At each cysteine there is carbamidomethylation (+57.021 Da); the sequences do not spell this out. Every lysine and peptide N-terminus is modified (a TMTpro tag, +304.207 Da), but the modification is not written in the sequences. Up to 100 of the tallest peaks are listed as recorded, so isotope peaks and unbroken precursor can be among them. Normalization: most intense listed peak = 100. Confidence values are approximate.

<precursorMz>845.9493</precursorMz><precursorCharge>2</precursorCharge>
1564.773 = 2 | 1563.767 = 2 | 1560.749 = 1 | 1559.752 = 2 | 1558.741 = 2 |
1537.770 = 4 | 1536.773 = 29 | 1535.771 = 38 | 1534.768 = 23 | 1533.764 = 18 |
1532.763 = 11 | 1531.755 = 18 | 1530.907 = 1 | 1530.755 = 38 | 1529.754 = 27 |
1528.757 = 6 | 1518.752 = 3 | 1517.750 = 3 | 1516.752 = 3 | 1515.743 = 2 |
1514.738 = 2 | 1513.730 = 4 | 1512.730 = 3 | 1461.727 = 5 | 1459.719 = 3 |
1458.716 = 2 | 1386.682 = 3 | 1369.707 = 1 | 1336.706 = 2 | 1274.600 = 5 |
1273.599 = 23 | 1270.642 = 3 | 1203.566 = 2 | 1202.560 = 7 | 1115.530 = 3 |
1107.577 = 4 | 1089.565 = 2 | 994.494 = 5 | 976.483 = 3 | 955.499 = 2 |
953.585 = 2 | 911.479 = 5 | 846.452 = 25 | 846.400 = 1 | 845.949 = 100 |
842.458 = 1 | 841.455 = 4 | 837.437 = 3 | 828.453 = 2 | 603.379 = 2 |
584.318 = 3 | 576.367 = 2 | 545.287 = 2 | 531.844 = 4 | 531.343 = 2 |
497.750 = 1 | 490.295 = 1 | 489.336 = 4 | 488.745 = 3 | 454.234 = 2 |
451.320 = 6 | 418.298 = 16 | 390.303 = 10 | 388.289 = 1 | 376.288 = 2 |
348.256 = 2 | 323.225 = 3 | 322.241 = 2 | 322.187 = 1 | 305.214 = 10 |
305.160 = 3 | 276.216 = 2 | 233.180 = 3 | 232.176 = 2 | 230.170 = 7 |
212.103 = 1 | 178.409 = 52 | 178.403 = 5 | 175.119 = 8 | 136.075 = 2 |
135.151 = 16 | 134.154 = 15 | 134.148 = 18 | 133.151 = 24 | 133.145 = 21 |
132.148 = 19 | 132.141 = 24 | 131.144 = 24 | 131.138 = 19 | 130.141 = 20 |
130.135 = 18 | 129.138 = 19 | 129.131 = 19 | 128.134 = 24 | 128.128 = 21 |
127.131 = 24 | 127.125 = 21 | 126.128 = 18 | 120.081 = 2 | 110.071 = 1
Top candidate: IASCNGSIYVFR [confident, 99%]
Modified residues: only the fixed ones
Chemical formula: C69[13C]7H120N18[15N]2O21S
Calculated monoisotopic mass: 1689.8833 Da
Precursor mass error: +0.4 ppm
Intensity explained: 62%
Backbone bonds with an ion: 10 of 11
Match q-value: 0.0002
From protein: Kelch repeat and BTB domain-containing protein 4 (KBTBD4, Q9NVX7)
Species: Homo sapiens
Observed mass: 1689.884 Da
Residues the ladder does not order: G6-S7
Labelled peaks: y1 = 175.119; y2 = 322.187; y4 = 584.318; y7 = 841.455; y8 = 955.499; y9 = 1115.530; y10 = 1202.560; y11 = 1273.599; b1 = 418.298; b2 = 489.336; b3 = 576.367; b7 = 994.494; b8 = 1107.577; b9 = 1270.642; b10 = 1369.707; y2-NH3 = 305.160; b7-H2O = 976.483; b8-H2O = 1089.565; a1 = 390.303; precursor-NH3²⁺ = 837.437; precursor²⁺ = 845.949; immonium F = 120.081; immonium Y = 136.075; intact tag = 305.214; reporter ion = 126.128; reporter ion = 127.125; reporter ion = 127.131; reporter ion = 128.128; reporter ion = 128.134; reporter ion = 129.131; reporter ion = 129.138; reporter ion = 130.135; reporter ion = 130.141; reporter ion = 131.138; reporter ion = 131.144; reporter ion = 132.141; reporter ion = 132.148; reporter ion = 133.145; reporter ion = 133.151; reporter ion = 134.148; reporter ion = 134.154; reporter ion = 135.151; y7 13C = 842.458; precursor²⁺ 13C = 846.452; y10 13C = 1203.566; y11 13C = 1274.600

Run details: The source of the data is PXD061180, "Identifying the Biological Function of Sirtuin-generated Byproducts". The origin of the sample is Homo sapiens. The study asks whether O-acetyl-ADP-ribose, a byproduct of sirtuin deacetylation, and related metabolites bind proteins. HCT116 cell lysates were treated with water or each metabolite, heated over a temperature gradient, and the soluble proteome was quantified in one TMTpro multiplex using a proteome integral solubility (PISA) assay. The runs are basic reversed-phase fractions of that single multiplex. Conditions of this sample: strain: HCT116; material: cell lysate; extract: soluble fraction after 48-58 °C heat gradient; multiplexed treatments: water control, O-acetyl-ADP-ribose, ADP-ribose, nicotinamide, NAD, AMP (1 mM each). enzyme=trypsin. The instrument in this experiment was Orbitrap Fusion Lumos; ions were fragmented by HCD.